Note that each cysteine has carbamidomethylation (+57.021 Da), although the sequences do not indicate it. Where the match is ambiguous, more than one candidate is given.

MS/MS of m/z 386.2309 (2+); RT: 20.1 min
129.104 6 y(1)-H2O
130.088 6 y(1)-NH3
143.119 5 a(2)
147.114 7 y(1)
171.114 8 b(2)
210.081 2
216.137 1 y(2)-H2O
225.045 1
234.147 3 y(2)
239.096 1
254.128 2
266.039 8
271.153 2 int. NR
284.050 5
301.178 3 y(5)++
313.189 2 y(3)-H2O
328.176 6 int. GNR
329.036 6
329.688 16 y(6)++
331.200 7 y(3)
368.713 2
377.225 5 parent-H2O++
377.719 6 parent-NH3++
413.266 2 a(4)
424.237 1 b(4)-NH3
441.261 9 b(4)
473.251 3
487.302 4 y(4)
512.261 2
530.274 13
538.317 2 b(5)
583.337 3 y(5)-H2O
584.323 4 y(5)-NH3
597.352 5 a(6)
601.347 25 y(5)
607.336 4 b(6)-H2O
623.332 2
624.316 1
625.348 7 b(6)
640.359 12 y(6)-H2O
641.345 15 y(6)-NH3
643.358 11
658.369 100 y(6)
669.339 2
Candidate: LGNRPSK
Assignment confidence: 0.99
Alternatives: none
Monoisotopic mass: 770.4399 Da
Intensity explained: 82%
Bonds covered: 6 of 6
From protein: Phosphatase and actin regulator 2 (PHACTR2, O75167)
Taxon: Homo sapiens
Measured neutral mass: 770.447 Da
Order not shown by the fragments: none

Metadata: The biological material was derived from Homo sapiens. Protease for the digest: trypsin. Fragmentation was done with HCD.